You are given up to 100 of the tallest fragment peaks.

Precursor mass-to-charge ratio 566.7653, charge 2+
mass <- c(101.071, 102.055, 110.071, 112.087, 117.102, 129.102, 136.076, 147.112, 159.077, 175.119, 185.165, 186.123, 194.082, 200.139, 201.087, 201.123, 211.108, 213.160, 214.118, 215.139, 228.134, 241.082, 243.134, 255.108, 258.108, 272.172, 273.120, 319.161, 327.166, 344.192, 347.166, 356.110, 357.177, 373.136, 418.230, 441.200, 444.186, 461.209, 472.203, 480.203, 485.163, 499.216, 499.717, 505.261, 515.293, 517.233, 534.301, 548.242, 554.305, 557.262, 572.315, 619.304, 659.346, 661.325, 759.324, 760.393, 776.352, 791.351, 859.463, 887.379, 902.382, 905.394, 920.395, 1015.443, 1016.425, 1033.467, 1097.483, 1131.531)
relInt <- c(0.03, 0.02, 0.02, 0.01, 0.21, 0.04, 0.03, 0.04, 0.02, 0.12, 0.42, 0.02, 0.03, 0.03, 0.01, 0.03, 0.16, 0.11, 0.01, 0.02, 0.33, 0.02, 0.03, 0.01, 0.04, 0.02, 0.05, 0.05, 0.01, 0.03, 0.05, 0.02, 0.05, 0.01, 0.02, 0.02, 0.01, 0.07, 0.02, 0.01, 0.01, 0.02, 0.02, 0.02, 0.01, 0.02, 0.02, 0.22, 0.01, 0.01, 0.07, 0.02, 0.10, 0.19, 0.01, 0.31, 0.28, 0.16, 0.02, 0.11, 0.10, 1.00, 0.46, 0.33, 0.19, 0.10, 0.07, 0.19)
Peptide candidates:
- VQEDLSNGDR (secure)
Elemental formula: C44H73N15O20
Monoisotopic mass: 1131.5156 Da
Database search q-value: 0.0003
Measured neutral mass: 1131.516 Da
What each peak is:
- 101.071: immonium Q
- 102.055: immonium E
- 112.087: immonium R-17
- 175.119: y1
- 200.139: a2
- 201.123: LS internal
- 211.108: b2-17
- 228.134: b2
- 258.108: QE internal
- 273.120: y2-17
- 347.166: y3
- 357.177: b3
- 373.136: QED internal
- 444.186: y4-17
- 461.209: y4
- 472.203: b4
- 517.233: y9^2
- 548.242: y5
- 661.325: y6
- 759.324: y7-17
- 776.352: y7
- 887.379: y8-18
- 905.394: y8
- 1015.443: y9-18
- 1016.425: y9-17

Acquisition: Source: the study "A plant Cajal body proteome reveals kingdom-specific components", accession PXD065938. Species: Nicotiana benthamiana. Recorded for this sample: material: leaf nuclear fractions and isolated Cajal bodies; extract: fluorescence-activated sorted nuclei and particles, crosslink reversed; method: label-free, Orbitrap Exploris 480, top20 HCD; pooled peak list. The sample was digested using trypsin. The peak lists were processed by MaxQuant, which moves fragments of known charge to their 1+ m/z.